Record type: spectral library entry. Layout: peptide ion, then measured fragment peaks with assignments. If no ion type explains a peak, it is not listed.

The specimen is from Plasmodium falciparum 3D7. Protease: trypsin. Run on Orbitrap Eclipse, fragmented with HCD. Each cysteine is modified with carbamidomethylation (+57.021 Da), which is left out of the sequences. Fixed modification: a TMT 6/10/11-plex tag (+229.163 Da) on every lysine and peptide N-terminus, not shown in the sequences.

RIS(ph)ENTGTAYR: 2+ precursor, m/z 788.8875
m/z 112.087: 4 imm R-NH3; m/z 136.076: 17 imm Y; m/z 158.092: 8 y1-NH3; m/z 175.119: 29 y1; m/z 207.113: 5 AY-CO internal; m/z 230.170: 23 intact tag; m/z 235.108: 3 AY internal; m/z 321.156: 11 y2-NH3; m/z 338.183: 4 y2; m/z 386.271: 20 b1;
m/z 392.193: 4 y3-NH3; m/z 409.220: 4 y3; m/z 471.361: 4 a2; m/z 482.329: 4 b2-NH3; m/z 485.270: 5 b7-H3PO4++; m/z 499.356: 3 b2; m/z 535.794: 8 b8-H3PO4++; m/z 567.289: 6 y5; m/z 568.377: 9 b3-H3PO4; m/z 571.312: 5 b9-H3PO4++;
m/z 668.337: 5 y6; m/z 697.420: 5 b4-H3PO4; m/z 739.900: 100 prec-H3PO4++; m/z 765.353: 4 y7-NH3; m/z 782.380: 9 y7; m/z 811.463: 2 b5-H3PO4; m/z 893.412: 3 y8-H2O; m/z 911.422: 6 y8; m/z 969.532: 2 b7-H3PO4; m/z 980.444: 14 y9-H3PO4;
m/z 1070.579: 4 b8-H3PO4; m/z 1093.527: 18 y10-H3PO4; m/z 1141.617: 4 b9-H3PO4
Probability correct: 99%

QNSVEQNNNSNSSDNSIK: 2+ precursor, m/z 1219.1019
m/z 184.072: 3 NS-H2O internal; m/z 202.082: 6 NS internal; m/z 229.093: 3 NN internal; m/z 230.077: 2 DN internal; m/z 230.170: 100 intact tag; m/z 243.109: 2 QN internal; m/z 301.150: 2 NSV internal; m/z 330.234: 22 a1; m/z 358.229: 35 b1; m/z 376.276: 45 y1;
m/z 444.277: 11 a2; m/z 472.272: 23 b2; m/z 489.360: 12 y2; m/z 531.309: 26 a3; m/z 541.293: 4 b3-H2O; m/z 542.274: 2 b3-NH3; m/z 559.304: 38 b3; m/z 576.392: 11 y3; m/z 630.377: 17 a4; m/z 640.361: 5 b4-H2O;
m/z 658.373: 18 b4; m/z 690.435: 17 y4; m/z 759.420: 9 a5; m/z 770.385: 3 b5-NH3; m/z 787.414: 24 b5; m/z 805.459: 3 y5; m/z 887.479: 4 a6; m/z 892.491: 3 y6; m/z 898.443: 2 b6-NH3; m/z 915.472: 10 b6;
m/z 979.524: 5 y7; m/z 1011.503: 2 b7-H2O; m/z 1029.516: 7 b7; m/z 1093.570: 2 y8; m/z 1126.536: 2 b8-NH3; m/z 1143.559: 3 b8; m/z 1163.577: 2 y9-NH3; m/z 1180.601: 2 y9; m/z 1257.605: 2 b9
Probability correct: 99%